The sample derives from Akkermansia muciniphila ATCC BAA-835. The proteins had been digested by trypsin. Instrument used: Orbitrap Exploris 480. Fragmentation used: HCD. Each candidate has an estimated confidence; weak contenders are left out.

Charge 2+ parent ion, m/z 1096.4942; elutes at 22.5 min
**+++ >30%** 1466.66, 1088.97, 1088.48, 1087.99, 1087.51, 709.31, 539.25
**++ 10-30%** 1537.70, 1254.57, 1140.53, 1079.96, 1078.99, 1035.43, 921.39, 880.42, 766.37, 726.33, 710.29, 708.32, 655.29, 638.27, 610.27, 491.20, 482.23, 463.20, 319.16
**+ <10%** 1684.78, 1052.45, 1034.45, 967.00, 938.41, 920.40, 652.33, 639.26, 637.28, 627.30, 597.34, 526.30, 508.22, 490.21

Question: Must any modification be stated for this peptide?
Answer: No, none.

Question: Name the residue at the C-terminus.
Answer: Lysine (K).

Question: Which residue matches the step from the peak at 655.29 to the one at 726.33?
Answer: Difference 71.04, in line with alanine (A) (residue mass 71.04).

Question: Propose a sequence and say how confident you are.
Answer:
  QQNHFAPDNPYNGGIGYGDK, probability 99%

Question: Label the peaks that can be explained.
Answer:
mz,ion
319.16,y3
482.23,y4
490.21,b4-18
491.20,b4-17
539.25,y5
627.30,a5
637.28,b5-18
638.27,b5-17
652.33,y6
655.29,b5
708.32,b6-18
709.31,b6-17
726.33,b6
766.37,y8
880.42,y9
920.40,b8-18
921.39,b8-17
938.41,b8
1034.45,b9-18
1035.43,b9-17
1052.45,b9
1087.99,p-17^2
1140.53,y11
1254.57,y12
1466.66,y14
1537.70,y15
1684.78,y16

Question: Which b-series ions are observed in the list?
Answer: b5, b6, b8 and b9.